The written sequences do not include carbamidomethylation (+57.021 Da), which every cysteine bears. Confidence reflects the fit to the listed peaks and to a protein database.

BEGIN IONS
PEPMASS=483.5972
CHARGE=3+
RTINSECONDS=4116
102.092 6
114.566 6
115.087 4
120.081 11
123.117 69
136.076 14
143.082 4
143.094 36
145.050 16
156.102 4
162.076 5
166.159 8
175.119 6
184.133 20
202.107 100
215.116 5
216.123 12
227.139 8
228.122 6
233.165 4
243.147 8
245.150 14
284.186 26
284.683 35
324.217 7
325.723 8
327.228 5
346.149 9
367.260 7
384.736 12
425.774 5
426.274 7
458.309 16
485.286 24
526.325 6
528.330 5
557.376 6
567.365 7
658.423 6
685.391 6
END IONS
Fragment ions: 175.119: y1 +R, 458.309: y4 +GLI, 557.376: y5 +V, 658.423: y6 +T, 143.082: b2 +AA, 115.087: a2, 136.076: Imm-Y
Interpretation: AAEGVEAYTVGLIR (0.90)
Modified residues: none; Elemental formula: C64H105N17O21; Calculated monoisotopic mass: 1447.7671 Da; Error: +1.8 ppm; Explained intensity: 10%; Bond coverage: 5 of 13; Protein match: Uncharacterized protein (Esi_0082_0016, D8LTG8); Position in protein: 495-508; Observed mass: 1447.770 Da; Residues the ladder does not order: E3-Y8, G11-I13

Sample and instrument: Source species: Ectocarpus siliculosus. The sample: strain: Ec32; material: histones from isolated nuclei; extract: acid-extracted histones, SDS-PAGE gel band, protease digest. The protease used was trypsin. Fragment spectra were generated by HCD and measured on Q Exactive HF-X.